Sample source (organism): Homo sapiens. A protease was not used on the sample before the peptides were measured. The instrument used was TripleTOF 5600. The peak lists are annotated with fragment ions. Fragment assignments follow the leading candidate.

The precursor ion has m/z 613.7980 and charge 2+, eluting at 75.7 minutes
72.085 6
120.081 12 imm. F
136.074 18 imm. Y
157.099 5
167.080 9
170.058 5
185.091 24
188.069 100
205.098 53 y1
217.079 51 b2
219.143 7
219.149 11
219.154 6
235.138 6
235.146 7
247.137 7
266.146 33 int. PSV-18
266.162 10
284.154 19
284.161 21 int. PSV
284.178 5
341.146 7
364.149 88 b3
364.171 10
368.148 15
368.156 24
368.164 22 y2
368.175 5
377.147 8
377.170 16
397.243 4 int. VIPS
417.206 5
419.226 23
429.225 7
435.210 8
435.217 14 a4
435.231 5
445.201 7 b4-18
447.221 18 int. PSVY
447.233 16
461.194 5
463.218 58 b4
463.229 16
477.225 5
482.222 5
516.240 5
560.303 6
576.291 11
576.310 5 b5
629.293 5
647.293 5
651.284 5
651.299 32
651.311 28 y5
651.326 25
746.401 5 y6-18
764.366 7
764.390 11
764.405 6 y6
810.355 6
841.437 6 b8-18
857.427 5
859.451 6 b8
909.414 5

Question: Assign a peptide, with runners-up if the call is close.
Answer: SEFVIPSVYW (highly likely)

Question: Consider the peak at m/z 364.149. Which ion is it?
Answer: Ion: b3. m/z: 364.149. Corresponds to the first 3 residues (SEF), charge 1+.

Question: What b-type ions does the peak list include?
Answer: b2, b3, b4, b5 and b8.

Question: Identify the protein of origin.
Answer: E3 ubiquitin-protein ligase makorin-2 (MKRN2, Q9H000), residues 295 to 304.

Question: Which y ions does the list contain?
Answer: y1, y2, y5 and y6.